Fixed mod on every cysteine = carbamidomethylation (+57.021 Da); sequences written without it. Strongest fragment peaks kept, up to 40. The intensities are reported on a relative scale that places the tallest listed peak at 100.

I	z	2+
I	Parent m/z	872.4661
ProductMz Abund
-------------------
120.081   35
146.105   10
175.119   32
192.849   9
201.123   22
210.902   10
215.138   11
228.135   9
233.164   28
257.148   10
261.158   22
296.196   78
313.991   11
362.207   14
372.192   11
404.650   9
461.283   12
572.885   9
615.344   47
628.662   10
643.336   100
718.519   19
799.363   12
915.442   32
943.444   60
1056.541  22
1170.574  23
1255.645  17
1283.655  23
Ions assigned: 175.12 (y1 +R), 643.34 (y5), 943.44 (y8 +AND), 1056.54 (y9 +L), 1170.57 (y10 +N), 1283.66 (y11 +L), 201.12 (b2 +VT), 461.28 (b4 +LF), 296.20 (b3-H2O), 215.14 (int(TL)), 228.14 (int(LN)), 233.16 (int(LF-CO)), 261.16 (int(LF)), 362.21 (int(TLF)), 120.08 (imm(F))
Candidates: {"VTLFLNLANDPT[Formyl]IER": 0.75, "something unlisted": 0.25}
Neutral mass: 1742.918 Da

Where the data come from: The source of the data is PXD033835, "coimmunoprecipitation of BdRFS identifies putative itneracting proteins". The sample was sourced from Brachypodium distachyon. Cleaved with trypsin. Recorded on Q Exactive HF. Processing: isotope clusters collapsed and converted to charge 1; other peaks left as measured.